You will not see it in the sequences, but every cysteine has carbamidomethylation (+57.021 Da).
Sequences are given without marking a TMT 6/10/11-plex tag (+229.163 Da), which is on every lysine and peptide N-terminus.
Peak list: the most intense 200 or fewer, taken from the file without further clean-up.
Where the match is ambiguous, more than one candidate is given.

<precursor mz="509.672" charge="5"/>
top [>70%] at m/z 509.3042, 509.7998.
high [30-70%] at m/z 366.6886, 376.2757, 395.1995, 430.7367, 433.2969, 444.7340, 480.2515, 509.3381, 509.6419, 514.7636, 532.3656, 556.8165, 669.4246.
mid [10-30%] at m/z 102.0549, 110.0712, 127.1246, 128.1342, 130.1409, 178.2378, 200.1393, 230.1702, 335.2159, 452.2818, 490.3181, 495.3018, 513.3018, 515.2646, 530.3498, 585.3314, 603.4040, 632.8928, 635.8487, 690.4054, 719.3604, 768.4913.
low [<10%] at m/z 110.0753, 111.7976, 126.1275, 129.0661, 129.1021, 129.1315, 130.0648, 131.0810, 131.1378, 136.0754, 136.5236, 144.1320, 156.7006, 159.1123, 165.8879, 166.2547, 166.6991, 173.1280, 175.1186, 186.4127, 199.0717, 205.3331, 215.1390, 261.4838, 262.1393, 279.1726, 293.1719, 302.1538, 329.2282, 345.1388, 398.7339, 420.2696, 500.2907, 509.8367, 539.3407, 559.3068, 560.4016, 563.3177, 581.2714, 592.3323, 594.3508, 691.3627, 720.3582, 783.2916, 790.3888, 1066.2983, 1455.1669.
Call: HAFM[Oxidation]GVASVESASGEAVHVGK
Confidence: 99%
Modified residues: oxidation on M4 | Calculated monoisotopic mass: 2543.3208 Da | Matched intensity: 48% | Bond coverage: 15 of 20
Fragment assignments: 376.2757 = y1, 433.2969 = y2, 532.3656 = y3, 669.4246 = y4, 335.2159 = y4++, 768.4913 = y5, 420.2696 = y6++, 513.3018 = y8++, 556.8165 = y9++, 592.3323 = y10++, 635.8487 = y11++, 585.3314 = b3, 293.1719 = b3++, 366.6886 = b4++, 395.1995 = b5++, 444.7340 = b6++, 480.2515 = b7++, 691.3627 = y12-H2O++, 514.7636 = b8-H2O++, 345.1388 = internal ASGE, 102.0549 = imm E, 110.0712 = imm H, 230.1702 = tag ion, 126.1275 = reporter, 127.1246 = reporter, 128.1342 = reporter, 129.1315 = reporter, 130.1409 = reporter, 131.1378 = reporter, 515.2646 = b8-H2O++ iso1

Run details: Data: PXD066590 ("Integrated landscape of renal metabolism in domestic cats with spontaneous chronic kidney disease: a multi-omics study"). Organism(s): Felis catus. Sample details: material: kidney medulla. The peptides result from digestion with trypsin. The instrument in this experiment was Orbitrap Fusion Lumos.